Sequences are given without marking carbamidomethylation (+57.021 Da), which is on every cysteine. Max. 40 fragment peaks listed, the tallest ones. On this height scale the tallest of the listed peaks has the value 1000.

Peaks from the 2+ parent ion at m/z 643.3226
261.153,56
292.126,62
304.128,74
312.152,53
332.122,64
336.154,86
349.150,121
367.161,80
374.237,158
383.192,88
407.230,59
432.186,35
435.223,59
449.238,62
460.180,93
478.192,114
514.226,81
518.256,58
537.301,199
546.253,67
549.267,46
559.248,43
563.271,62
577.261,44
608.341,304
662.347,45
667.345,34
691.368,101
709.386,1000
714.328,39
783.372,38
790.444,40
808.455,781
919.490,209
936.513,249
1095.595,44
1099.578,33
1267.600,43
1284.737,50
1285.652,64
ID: EGYQVTAYLNK
Confidence: secure
Modifications: none
Elemental formula: C58H88N14O19
Calculated mass: 1284.6350 Da
Precursor error: -3.4 ppm
Bond coverage: 8 of 10
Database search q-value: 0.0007
Measured neutral mass: 1284.631 Da
Order taken from the database: E1-G2, N10-K11
Fragment assignments: 261.153: y2 +NK, 374.237: y3 +L, 537.301: y4 +Y, 608.341: y5 +A, 709.386: y6 +T, 808.455: y7 +V, 936.513: y8 +Q, 1099.578: y9 +Y, 478.192: b4, 577.261: b5 +V, 790.444: y7-H2O, 919.490: y8-NH3, 332.122: b3-H2O, 460.180: b4-H2O, 559.248: b5-H2O, 549.267: a5, 292.126: internal YQ, 336.154: internal TAY, 349.150: internal GYQ, 435.223: internal VTAY, 449.238: internal TAYL

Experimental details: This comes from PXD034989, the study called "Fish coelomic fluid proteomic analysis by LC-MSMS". Proteins were proteolysed with trypsin. MS used: timsTOF Pro.